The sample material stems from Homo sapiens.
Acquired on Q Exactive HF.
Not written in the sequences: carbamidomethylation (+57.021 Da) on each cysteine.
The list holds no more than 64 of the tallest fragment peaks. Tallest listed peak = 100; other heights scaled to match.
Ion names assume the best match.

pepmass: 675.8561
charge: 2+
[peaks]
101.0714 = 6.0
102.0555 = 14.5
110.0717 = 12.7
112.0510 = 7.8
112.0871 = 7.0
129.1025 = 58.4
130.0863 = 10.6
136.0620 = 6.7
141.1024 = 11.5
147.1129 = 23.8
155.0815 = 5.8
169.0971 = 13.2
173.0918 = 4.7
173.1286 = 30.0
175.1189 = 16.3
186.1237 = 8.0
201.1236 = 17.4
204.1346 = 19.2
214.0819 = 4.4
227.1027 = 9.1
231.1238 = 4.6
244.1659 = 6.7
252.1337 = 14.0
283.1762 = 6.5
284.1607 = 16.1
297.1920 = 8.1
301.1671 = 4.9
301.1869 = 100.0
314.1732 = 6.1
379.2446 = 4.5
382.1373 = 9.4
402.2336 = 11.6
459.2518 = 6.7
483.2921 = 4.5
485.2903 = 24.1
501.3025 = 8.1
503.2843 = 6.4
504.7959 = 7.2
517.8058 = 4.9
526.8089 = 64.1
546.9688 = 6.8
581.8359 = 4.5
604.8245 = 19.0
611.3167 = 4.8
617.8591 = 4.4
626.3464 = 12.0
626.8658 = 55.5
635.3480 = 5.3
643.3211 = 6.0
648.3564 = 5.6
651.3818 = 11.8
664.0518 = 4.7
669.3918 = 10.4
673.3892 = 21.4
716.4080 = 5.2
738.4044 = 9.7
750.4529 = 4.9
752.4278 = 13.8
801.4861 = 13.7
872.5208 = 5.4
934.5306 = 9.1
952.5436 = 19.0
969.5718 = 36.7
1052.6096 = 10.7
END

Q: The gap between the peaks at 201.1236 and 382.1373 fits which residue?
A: The match is threonine (T) with phosphorylation: gap 181.0137, residue mass 181.0140.

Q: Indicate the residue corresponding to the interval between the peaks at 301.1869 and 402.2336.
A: The gap is 101.0467, which matches threonine (T), residue mass 101.0477.

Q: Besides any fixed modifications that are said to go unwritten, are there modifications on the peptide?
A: Yes, modified as follows: phosphorylation on T3.

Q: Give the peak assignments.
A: 129.1025 = y_1-H2O | 130.0863 = y_1-NH3 | 141.1024 = internal PA-CO | 147.1129 = y_1 | 155.0815 = internal PG | 169.0971 = internal PA | 173.1286 = a_2 | 186.1237 = y_2-H2O | 201.1236 = b_2 | 204.1346 = y_2 | 283.1762 = y_3-H2O | 284.1607 = b_3-H3PO4 | 297.1920 = internal PAK | 301.1869 = y_3 | 382.1373 = b_3 | 402.2336 = y_4 | 485.2903 = y_10++ | 503.2843 = y_5 | 526.8089 = y_11-H3PO4++ | 626.8658 = precursor-H3PO4++ | 651.3818 = b_7-H3PO4 | 673.3892 = y_7 | 750.4529 = b_8-H3PO4 | 801.4861 = y_8 | 872.5208 = y_9 | 952.5436 = b_10-H3PO4 | 969.5718 = y_10 | 1052.6096 = y_11-H3PO4

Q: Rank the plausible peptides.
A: TVT[Phospho]PAKAVTTPGK
Conf.: 99%
Close rivals: none in contention

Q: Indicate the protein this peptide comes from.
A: Nucleolin (NCL, P19338), residues 97 to 109.

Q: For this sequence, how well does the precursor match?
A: The error is +1.5 ppm, given a calculated m/z of 675.8551.